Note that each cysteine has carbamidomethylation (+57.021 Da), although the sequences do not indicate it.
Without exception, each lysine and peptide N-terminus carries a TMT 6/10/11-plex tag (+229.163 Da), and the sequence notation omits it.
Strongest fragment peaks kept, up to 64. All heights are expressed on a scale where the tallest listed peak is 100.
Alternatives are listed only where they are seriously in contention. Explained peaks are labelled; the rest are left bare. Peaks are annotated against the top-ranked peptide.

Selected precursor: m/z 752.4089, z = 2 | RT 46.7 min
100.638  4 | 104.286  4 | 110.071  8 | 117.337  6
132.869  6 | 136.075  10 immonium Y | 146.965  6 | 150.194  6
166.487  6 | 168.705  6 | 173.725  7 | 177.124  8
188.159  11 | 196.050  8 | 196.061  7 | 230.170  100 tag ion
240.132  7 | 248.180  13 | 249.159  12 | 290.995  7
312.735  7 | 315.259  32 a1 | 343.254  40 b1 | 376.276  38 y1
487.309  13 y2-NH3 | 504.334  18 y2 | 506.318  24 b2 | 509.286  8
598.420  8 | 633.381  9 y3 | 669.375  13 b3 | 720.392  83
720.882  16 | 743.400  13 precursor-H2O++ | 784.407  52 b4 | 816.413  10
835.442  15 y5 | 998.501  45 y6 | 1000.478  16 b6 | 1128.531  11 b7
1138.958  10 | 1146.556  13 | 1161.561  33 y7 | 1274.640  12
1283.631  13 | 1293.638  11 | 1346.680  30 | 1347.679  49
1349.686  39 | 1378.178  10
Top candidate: LYYDSEQK 99%
PTMs: only the fixed ones | Molecular formula: C63[13C]8H108N12[15N]2O21 | Calculated monoisotopic mass: 1502.8023 Da | Explained intensity: 52% | Cleavages seen: 7 of 7 | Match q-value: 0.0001 | Source protein: Carbonic anhydrase (CA4, A0ABI7XS31) | Position in protein: 257-264 | Organism: Felis catus | Order taken from the database: none

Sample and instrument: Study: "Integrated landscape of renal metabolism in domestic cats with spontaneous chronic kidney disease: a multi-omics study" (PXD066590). Origin (species): Felis catus. Sample conditions: material: kidney medulla. Protein digestion was performed with trypsin. The peptides were measured on Orbitrap Fusion Lumos.